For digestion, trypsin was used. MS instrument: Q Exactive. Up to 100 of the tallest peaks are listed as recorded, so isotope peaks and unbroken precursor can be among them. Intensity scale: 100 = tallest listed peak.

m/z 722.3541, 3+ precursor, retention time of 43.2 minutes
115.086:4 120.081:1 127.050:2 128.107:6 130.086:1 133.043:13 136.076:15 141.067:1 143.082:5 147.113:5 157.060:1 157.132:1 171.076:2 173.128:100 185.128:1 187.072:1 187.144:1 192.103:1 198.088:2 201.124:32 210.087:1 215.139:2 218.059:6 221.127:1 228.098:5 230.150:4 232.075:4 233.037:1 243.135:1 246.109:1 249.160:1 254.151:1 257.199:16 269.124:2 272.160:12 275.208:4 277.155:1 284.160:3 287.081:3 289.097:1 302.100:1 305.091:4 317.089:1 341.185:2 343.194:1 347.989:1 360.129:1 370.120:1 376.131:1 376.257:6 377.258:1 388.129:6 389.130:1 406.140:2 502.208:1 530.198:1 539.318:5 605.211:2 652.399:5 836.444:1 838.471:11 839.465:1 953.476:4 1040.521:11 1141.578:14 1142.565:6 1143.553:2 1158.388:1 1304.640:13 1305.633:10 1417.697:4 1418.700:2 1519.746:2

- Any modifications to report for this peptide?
  Yes. The peptide carries the following: carbamidomethylation on C5.

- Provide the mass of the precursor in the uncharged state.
  2164.040 Da. Working: subtract the proton mass 1.00728 from the m/z, then multiply by 3.

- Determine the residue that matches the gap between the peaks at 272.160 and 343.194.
  Measured gap 71.034 versus residue mass 71.037: a match to alanine (A).

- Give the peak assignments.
  115.086 int. AA-CO, 130.086 y1-NH3, 133.043 imm(C(cam)), 136.076 imm(Y), 143.082 int. AA, 147.113 y1, 157.132 int. IA-CO, 173.128 a2, 185.128 int. IA, 187.072 int. GE, 187.144 int. TL-CO, 201.124 b2, 215.139 int. TL, 218.059 int. C(cam)G, 228.098 int. GST-H2O, 230.150 int. TK, 232.075 int. AC(cam), 243.135 int. EL, 246.109 int. GST, 249.160 int. LY-CO, 254.151 b3-H2O, 257.199 y2-H2O, 272.160 b3, 275.208 y2, 277.155 int. LY, 287.081 int. C(cam)GS-H2O, 289.097 int. AC(cam)G, 302.100 int. DGE, 305.091 int. C(cam)GS, 343.194 b4, 376.131 int. AC(cam)GS, 376.257 y3, 377.258 y3 M+1, 389.130 int. SDGE, 406.140 int. C(cam)GST, 539.318 y4, 652.399 y5, 838.471 y7, 953.476 y8, 1040.521 y9, 1141.578 y10, 1304.640 y11, 1305.633 y11 M+1, 1417.697 y12, 1418.700 y12 M+1

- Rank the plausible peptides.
  SIAAC(cam)GSTLYTSDGELYTKK - 0.99

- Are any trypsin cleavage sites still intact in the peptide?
  Yes, 1: after K19.